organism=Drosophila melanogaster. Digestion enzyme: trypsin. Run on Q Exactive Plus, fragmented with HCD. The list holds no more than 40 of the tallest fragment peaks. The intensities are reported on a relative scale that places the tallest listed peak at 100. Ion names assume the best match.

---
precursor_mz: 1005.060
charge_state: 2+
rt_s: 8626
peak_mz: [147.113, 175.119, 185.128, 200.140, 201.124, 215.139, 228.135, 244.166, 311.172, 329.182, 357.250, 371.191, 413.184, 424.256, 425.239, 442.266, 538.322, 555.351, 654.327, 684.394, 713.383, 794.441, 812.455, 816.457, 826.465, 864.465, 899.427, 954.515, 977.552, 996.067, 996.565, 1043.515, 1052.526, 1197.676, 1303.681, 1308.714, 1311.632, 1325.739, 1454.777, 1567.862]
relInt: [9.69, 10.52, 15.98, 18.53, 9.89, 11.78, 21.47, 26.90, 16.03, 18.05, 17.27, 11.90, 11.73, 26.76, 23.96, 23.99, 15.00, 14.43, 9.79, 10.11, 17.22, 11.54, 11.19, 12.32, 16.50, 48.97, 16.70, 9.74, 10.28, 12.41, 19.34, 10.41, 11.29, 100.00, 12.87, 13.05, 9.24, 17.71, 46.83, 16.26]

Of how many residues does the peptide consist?
Number of residues: 18.

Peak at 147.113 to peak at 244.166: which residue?
The gap comes to 97.053. The residue that fits is proline (P), residue mass 97.053.

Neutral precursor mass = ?
2008.105 Da. Working: subtract the proton mass 1.00728 from the m/z, then multiply by 2.

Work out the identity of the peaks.
147.113 [y(1)] | 200.140 [a(2)] | 201.124 [int(VT)] | 215.139 [int(TL)] | 228.135 [b(2)] | 244.166 [y(2)] | 311.172 [b(3)-H2O] | 329.182 [b(3)] | 357.250 [y(3)] | 371.191 [int(IEQ)] | 424.256 [b(4)-H2O] | 425.239 [b(4)-NH3] | 442.266 [b(4)] | 538.322 [b(5)-NH3] | 555.351 [b(5)] | 684.394 [b(6)] | 794.441 [b(7)-H2O] | 812.455 [b(7)] | 996.067 [prec-H2O++] | 996.565 [prec-H2O++ 13C] | 1197.676 [y(11)] | 1308.714 [y(12)-NH3] | 1325.739 [y(12)] | 1454.777 [y(13)] | 1567.862 [y(14)]

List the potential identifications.
  QVTLIEQPDLSDITVLPK (99%)

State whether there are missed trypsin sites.
Missed sites: 0.

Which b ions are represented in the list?
b2, b3, b4, b5, b6 and b7.